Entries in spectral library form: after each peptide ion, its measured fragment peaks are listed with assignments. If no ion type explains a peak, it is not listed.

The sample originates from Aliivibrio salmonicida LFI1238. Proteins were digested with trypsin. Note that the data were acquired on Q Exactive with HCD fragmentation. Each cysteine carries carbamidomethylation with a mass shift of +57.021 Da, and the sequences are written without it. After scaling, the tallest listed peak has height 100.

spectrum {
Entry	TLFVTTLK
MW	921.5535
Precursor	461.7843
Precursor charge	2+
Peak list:
72.081: I = 3 immonium V
74.061: I = 9 a1
84.081: I = 5 immonium K-NH3
86.097: I = 24 immonium L/I
120.081: I = 17 immonium F
129.102: I = 4 y1-H2O
130.086: I = 2 y1-NH3
147.113: I = 6 y1
187.144: I = 100 a2
215.139: I = 17 b2
219.149: I = 6 int FV-CO
233.165: I = 2 int LF-CO
247.144: I = 4 int FV
260.196: I = 5 y2
261.160: I = 1 int LF
330.181: I = 1 int FVT-H2O
348.192: I = 1 int FVT
361.244: I = 3 y3
362.207: I = 1 b3
449.239: I = 1 int FVTT
561.360: I = 4 y5
708.428: I = 8 y6
}
Match probability: 0.99

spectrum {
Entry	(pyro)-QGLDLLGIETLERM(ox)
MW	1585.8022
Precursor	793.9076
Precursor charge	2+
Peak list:
143.118: I = 2 int GL-CO
166.053: I = 4 y1
171.112: I = 3 int GL
187.144: I = 2 int TL-CO
197.128: I = 2 int TL-H2O
199.180: I = 2 int LL-CO
201.123: I = 5 int LD-CO
215.138: I = 2 int TL
227.175: I = 2 int LL
229.118: I = 4 int LD
243.134: I = 4 int IE
254.149: I = 5 a3
258.156: I = 4 y2-CH4SO
282.145: I = 18 b3
284.196: I = 2 int LLG
322.154: I = 7 y2
342.202: I = 2 int LDL
369.176: I = 5 a4
387.199: I = 3 y3-CH4SO
397.171: I = 100 b4
451.196: I = 7 y3
482.261: I = 20 a5
500.283: I = 3 y4-CH4SO
510.256: I = 36 b5
564.279: I = 3 y4
601.329: I = 5 y5-CH4SO
605.330: I = 2 b6-H2O
623.340: I = 6 b6
665.328: I = 10 y5
680.360: I = 10 b7
730.372: I = 13 y6-CH4SO
776.361: I = 2 y6-H2O
843.457: I = 5 y7-CH4SO
900.478: I = 37 y8-CH4SO
907.455: I = 6 y7
946.465: I = 4 y8-H2O
964.476: I = 36 y8
1013.561: I = 10 y9-CH4SO
1077.560: I = 10 y9
}
Match probability: 0.99

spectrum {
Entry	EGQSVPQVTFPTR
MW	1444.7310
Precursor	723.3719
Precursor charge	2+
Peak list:
101.071: I = 16 immonium Q
102.055: I = 7 a1
120.081: I = 7 immonium F
159.113: I = 3 int SV-CO
169.061: I = 9 b2-H2O
169.097: I = 4 int SV-H2O
175.119: I = 8 y1
186.087: I = 14 int GQ
187.071: I = 3 b2
187.108: I = 4 int SV
198.087: I = 8 int QS-H2O
216.098: I = 3 int QS
226.118: I = 13 int PQ
297.119: I = 23 b3-H2O
315.129: I = 9 b3
325.186: I = 5 int VPQ
356.192: I = 4 y3-NH3
373.219: I = 11 y3
384.151: I = 17 b4-H2O
402.161: I = 4 b4
473.261: I = 5 y8^2
483.219: I = 5 b5-H2O
520.287: I = 5 y4
621.335: I = 9 y5
720.403: I = 5 y6
848.461: I = 3 y7
945.513: I = 100 y8
1044.583: I = 4 y9
1131.615: I = 5 y10
}
Match probability: 0.99

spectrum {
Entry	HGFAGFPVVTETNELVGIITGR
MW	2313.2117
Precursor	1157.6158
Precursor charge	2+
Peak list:
167.093: I = 6 a2
169.134: I = 7 int PV-CO
171.113: I = 4 int GI
175.119: I = 10 y1
185.165: I = 20 int LV-CO
187.144: I = 4 int IT-CO
195.088: I = 38 b2
197.129: I = 9 int PV
201.123: I = 5 int VT
213.160: I = 27 int LV
215.139: I = 7 int IT
216.098: I = 4 int TN
232.140: I = 4 y2
244.093: I = 5 int NE
276.134: I = 8 int GFA
284.197: I = 20 int GII
296.197: I = 5 int PVV
324.146: I = 36 b3-H2O
333.157: I = 4 int GFAG
333.188: I = 8 y3
342.156: I = 28 b3
385.198: I = 4 a4
413.193: I = 18 b4
442.220: I = 5 a5
446.273: I = 13 y4
452.203: I = 4 b5-H2O
470.215: I = 26 b5
589.289: I = 44 a6
599.273: I = 14 b6-H2O
616.378: I = 17 y6
617.284: I = 71 b6
715.446: I = 8 y7
785.410: I = 4 a8
813.404: I = 8 b8
828.530: I = 8 y8
912.473: I = 9 b9
1071.620: I = 4 y10
1148.612: I = 8 p-H2O^2
1172.666: I = 12 y11
1301.709: I = 9 y12
1402.756: I = 31 y13
1501.825: I = 18 y14
1697.944: I = 100 y16
1845.014: I = 8 y17
1902.034: I = 13 y18
1903.038: I = 18 y18 13C
1973.079: I = 11 y19
2120.137: I = 5 y20
}
Match probability: 0.99